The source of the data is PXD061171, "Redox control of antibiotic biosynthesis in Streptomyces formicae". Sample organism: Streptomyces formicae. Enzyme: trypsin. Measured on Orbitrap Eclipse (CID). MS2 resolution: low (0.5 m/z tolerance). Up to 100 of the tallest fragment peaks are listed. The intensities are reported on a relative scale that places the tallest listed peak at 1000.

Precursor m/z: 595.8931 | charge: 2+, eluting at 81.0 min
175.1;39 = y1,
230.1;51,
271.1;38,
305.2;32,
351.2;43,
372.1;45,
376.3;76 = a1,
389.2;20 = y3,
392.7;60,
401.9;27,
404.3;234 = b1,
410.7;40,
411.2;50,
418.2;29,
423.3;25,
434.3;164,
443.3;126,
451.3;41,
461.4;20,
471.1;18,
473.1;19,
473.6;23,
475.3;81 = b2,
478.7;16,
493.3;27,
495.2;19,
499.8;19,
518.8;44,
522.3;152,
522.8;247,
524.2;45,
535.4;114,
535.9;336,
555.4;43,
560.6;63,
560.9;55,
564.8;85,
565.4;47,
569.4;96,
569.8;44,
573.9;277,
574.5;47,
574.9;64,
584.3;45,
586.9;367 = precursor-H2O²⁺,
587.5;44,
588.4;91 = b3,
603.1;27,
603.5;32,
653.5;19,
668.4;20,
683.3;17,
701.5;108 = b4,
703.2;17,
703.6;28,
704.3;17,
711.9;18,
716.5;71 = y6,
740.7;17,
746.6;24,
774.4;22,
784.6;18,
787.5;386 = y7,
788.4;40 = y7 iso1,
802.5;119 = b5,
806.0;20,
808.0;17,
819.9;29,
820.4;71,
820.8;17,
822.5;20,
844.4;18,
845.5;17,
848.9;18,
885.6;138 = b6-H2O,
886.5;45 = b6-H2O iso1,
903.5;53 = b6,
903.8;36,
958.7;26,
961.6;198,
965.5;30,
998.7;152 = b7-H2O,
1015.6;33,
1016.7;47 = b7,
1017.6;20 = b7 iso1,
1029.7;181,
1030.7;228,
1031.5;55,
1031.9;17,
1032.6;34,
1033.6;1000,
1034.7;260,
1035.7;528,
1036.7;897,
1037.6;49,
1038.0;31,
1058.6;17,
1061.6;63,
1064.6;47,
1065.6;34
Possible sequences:
1. (tmtpro)-VALLTTLR: 99%
Modifications: a TMTpro tag on the N-terminus; Formula: C48[13C]7H100N12[15N]2O14; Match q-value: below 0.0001; Source protein: Uncharacterized protein (KY5_4892c, A0A291QDM4); Observed mass: 1189.772 Da; Order taken from the database: none